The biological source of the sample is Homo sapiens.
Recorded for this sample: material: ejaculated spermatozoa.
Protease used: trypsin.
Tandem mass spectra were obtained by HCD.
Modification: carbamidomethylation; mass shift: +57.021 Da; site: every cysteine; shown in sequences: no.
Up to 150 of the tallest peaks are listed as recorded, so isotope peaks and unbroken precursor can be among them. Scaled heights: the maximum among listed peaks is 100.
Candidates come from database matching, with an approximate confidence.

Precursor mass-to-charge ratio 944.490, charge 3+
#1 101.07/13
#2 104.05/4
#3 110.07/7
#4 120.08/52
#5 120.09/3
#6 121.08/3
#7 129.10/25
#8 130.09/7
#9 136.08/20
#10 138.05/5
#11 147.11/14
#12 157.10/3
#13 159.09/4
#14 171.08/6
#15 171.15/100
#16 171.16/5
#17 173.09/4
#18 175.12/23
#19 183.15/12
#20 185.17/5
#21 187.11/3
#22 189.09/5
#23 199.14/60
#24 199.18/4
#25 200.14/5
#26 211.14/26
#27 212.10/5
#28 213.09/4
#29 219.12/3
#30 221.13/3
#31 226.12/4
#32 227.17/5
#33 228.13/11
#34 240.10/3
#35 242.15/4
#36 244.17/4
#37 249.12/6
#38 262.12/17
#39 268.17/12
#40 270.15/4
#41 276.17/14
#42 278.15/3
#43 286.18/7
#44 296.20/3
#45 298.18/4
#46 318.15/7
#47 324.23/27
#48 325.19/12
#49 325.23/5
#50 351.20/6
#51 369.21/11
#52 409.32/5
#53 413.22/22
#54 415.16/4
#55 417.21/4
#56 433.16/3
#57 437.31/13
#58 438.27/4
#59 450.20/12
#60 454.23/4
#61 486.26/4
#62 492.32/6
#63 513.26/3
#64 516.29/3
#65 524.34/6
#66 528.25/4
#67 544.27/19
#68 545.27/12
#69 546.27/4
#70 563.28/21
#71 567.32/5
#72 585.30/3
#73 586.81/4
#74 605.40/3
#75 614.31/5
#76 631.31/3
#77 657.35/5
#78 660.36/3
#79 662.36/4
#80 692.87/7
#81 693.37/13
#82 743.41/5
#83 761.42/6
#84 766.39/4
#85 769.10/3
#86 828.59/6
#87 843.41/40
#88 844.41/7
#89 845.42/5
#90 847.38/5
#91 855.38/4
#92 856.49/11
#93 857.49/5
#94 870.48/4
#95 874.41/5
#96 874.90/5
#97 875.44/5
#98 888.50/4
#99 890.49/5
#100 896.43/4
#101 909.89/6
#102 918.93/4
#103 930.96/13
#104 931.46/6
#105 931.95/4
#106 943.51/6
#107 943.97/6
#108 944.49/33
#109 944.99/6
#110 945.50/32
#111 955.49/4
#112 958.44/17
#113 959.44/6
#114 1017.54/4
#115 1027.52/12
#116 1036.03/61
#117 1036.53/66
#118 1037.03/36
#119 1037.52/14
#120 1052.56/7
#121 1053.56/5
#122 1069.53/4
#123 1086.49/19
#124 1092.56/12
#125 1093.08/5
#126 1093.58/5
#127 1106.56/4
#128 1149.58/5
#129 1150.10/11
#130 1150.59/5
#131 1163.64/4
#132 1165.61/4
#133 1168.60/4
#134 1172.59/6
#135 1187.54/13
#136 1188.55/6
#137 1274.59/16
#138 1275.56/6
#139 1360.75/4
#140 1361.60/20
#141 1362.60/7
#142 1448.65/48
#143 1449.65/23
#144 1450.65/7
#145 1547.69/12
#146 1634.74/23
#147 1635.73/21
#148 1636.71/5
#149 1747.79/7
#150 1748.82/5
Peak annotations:
immonium Q 101.07
immonium M 104.05
immonium H 110.07
immonium F 120.08
immonium F isotope 121.08
internal ST-H2O 171.08
a2+ 171.15
y1+ 175.12
internal LP-CO 183.15
internal VS 187.11
internal ST 189.09
b2+ 199.14
internal LL-CO 199.18
internal NL-CO 200.14
internal LP 211.14
internal TF-CO 221.13
internal LL 227.17
internal NL 228.13
internal TF 249.12
internal FN 262.12
b3-H2O+ 268.17
y2+ 276.17
b3+ 286.18
internal LPL 324.23
internal NLP 325.19
b4-H2O+ 369.21
y3+ 413.22
internal LPLL 437.31
internal NLPL 438.27
internal STFN 450.20
b5-H2O+ 516.29
internal PLLLS 524.34
y4+ 544.27
y4+ isotope 545.27
b6-NH3+ 631.31
y5+ 657.35
b7-H2O+ 743.41
b7+ 761.42
y7+ 843.41
y7+ isotope 844.41
y16++ 874.41
y17++ 930.96
y17++ isotope 931.46
y17++ 2nd isotope 931.95
precursor+++ 944.49
y8+ 958.44
y8+ isotope 959.44
y19-NH3++ 1027.52
y19++ 1036.03
y19++ isotope 1036.53
y19++ 2nd isotope 1037.03
y9+ 1086.49
y20++ 1092.56
y21++ 1149.58
y10+ 1187.54
y10+ isotope 1188.55
y11+ 1274.59
y12+ 1361.60
y12+ isotope 1362.60
y13+ 1448.65
y13+ isotope 1449.65
y13+ 2nd isotope 1450.65
y14+ 1547.69
y15+ 1634.74
y16+ 1747.79
Putative peptide: VVSTFNLPLLLSVSSSTQDGEIMHTR - confident, 99%
Mods: none
Elemental formula: C123H203N33O41S
Theoretical neutral mass: 2830.4535 Da
Explained intensity: 67%
Protein: Arrestin domain-containing protein 5 (ARRDC5, A6NEK1)
Organism: Homo sapiens
Residues the ladder does not order: T4-F5, P8-L9, G20-E21